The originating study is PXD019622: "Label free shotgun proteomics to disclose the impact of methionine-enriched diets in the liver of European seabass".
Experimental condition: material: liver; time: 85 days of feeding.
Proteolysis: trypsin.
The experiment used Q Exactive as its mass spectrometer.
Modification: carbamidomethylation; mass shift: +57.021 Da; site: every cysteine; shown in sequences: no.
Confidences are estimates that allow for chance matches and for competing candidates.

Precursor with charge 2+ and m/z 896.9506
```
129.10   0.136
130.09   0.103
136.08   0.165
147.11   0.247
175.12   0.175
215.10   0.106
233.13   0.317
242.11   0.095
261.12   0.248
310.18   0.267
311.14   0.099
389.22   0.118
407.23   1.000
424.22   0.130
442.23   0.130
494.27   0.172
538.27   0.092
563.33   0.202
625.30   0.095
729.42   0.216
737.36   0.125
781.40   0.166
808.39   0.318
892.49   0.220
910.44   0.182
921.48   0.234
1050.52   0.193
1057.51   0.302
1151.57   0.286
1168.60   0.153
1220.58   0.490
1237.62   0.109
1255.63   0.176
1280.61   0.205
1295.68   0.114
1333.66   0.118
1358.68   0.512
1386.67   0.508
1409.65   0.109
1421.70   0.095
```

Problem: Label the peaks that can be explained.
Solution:
* 407.23 = y3
* 1358.68 = a12
* 1386.67 = b12
* 233.13 = internal PY-CO
* 1151.57 = b10-NH3
* 310.18 = y2
* 261.12 = internal PY
* 147.11 = y1
* 892.49 = b8
* 729.42 = b7
* 1255.63 = b11
* 136.08 = imm Y
* 1168.60 = b10
* 129.10 = y1-H2O
* 389.22 = y3-H2O
* 1237.62 = b11-H2O
* 130.09 = y1-NH3
* 625.30 = y5
* 538.27 = y4

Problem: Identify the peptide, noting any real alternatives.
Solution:
- RISATSIYFESMPYK - 0.99

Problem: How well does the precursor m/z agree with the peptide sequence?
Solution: Calculation gives m/z 896.9506, hence an error of +0.1 ppm.

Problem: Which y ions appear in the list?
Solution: y1, y2, y3, y4 and y5.